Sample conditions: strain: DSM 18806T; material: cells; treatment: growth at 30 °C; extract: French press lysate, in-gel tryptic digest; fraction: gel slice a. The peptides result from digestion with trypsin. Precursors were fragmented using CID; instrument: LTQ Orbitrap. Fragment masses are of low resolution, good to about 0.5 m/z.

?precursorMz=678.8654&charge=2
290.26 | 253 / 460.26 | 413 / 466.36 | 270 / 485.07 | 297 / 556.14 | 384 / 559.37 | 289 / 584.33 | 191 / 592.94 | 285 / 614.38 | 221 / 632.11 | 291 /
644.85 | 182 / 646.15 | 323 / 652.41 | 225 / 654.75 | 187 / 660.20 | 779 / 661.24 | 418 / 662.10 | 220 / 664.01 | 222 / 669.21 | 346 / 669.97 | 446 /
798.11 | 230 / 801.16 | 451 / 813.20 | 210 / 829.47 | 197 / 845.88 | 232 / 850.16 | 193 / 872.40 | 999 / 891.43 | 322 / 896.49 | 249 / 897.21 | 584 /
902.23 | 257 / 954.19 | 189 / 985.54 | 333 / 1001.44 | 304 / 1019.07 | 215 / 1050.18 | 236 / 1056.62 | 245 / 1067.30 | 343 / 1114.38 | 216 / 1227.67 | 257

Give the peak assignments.
  290.26 y2
  460.26 y4
  559.37 y5
  801.16 y7
  872.40 y8
  985.54 y9
  1056.62 y10
  592.94 y11²⁺
  485.07 b5
  556.14 b6
  798.11 b8
  897.21 b9
  954.19 b10
  1067.30 b11
  669.97 p-H2O²⁺

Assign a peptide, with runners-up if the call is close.
TAQAIANQVGIDR, 99%